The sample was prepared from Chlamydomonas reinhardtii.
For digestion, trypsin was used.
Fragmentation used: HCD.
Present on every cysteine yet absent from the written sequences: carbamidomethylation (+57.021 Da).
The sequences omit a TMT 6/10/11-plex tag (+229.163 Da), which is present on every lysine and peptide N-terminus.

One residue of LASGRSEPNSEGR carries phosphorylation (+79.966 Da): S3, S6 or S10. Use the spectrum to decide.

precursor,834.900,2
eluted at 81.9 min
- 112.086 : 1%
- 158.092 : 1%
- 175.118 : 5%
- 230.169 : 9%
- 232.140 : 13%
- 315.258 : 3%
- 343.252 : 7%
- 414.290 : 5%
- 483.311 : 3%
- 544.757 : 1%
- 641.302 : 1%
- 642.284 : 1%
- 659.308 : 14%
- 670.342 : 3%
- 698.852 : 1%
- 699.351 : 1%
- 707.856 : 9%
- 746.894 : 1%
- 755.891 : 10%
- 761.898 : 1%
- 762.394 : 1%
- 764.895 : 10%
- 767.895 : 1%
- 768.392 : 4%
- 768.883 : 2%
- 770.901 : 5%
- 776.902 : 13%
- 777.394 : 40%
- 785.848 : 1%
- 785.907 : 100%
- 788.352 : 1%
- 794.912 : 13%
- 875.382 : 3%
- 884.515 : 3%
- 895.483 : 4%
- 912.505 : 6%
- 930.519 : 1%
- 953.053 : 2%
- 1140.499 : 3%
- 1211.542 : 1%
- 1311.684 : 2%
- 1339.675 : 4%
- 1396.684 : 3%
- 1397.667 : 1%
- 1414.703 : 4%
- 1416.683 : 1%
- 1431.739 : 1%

Placement on S3 fits y10++ at 544.757 and y8+ at 875.382; placement on S6 does not. Checked against y6+ at 659.308, y7+ at 788.352 and y8+ at 875.382: S3 fits, no fit for S10. S3 bears the modification, and the peptide is LAS(ph)GRSEPNSEGR.

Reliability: 99%
Marked peaks:
- y1+, 175.118
- y2+, 232.140
- y6+, 659.308
- y7+, 788.352
- y8+, 875.382
- y10++, 544.757
- b1+, 343.252
- b2+, 414.290
- y1-NH3+, 158.092
- y6-H2O+, 641.302
- y6-NH3+, 642.284
- b3-H3PO4+, 483.311
- b7-H3PO4+, 912.505
- b11-H3PO4+, 1339.675
- b11-H3PO4++, 670.342
- b12-H3PO4+, 1396.684
- b12-H3PO4++, 698.852
- a1+, 315.258
- precursor-H3PO4++, 785.907
- R-NH3 immonium, 112.086
- tag ion, 230.169
- b12-H3PO4++ isotope, 699.351